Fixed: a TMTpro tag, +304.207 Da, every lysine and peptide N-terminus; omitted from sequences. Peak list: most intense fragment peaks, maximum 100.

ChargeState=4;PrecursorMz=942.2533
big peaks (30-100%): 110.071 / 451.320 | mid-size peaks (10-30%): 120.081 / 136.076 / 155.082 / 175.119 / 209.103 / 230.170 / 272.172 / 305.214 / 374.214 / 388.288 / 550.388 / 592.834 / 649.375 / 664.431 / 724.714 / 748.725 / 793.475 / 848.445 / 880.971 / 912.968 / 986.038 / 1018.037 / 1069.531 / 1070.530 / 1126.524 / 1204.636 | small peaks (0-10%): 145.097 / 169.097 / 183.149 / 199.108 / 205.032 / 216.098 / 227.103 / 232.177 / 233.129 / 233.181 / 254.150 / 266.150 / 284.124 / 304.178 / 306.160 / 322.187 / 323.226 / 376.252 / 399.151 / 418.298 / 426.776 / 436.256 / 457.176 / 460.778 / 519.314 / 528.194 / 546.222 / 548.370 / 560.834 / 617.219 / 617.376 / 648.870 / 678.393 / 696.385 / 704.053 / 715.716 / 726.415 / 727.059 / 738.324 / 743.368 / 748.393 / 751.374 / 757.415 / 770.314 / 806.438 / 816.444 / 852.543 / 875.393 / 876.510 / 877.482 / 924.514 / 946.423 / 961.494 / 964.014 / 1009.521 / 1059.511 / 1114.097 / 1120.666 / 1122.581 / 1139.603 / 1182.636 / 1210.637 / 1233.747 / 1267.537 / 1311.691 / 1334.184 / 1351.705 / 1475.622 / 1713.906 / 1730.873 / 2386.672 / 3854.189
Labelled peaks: y(1) +K at 451.32 | y(2) +V at 550.39 | y(3) +N at 664.43 | y(4) +E at 793.48 | y(5) +M at 924.51 | y(7) +NT at 1139.60 | y(8) +A at 1210.64 | y(9) +T at 1311.69 | b(2) +KD at 852.54 | b(2)++ at 426.78 | b(4)++ +GQ at 519.31 | b(5)++ +M(+15.99) at 592.83 | b(6)++ +L at 649.38 | b(8)++ +PG at 726.42 | b(10)++ +ED at 848.45 | b(11)++ +E at 912.97 | b(12)++ +P at 961.49 | b(13)++ +L at 1018.04 | b(14)+++ +H at 724.71 | b(15)+++ +A at 748.39 | y(7)-NH3 at 1122.58 | b(5)-CH4SO at 1120.67 | b(6)-CH4SO at 1233.75 | b(13)-NH3++ at 1009.52 | internal-PGE at 284.12 | internal-LHA at 322.19 | internal-PGED at 399.15 | internal-PGEDE at 528.19 | imm(H) at 110.07 | tag ion at 305.21 | b(15)+++ 13C at 748.73
Peptide call: KDGQM(+15.99)LPGEDEPLHALVTANTMENVK (prob. 0.99)
Molecular formula: C144[13C]21H272N36[15N]6O52S2
Error: -1.5 ppm
Explained intensity: 46%
Bonds covered: 19 of 25
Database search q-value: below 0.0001
Residues whose order the peaks leave open: K1-D2, G3-Q4, P7-G8, E9-D10, L16-V17, N20-T21

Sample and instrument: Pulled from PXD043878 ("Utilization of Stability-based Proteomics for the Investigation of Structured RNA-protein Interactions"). The specimen is from Homo sapiens. Sample details: strain: LNCaP; material: nuclear lysate. Enzyme: trypsin. Mass spectrometer Orbitrap Exploris 480, fragmentation HCD.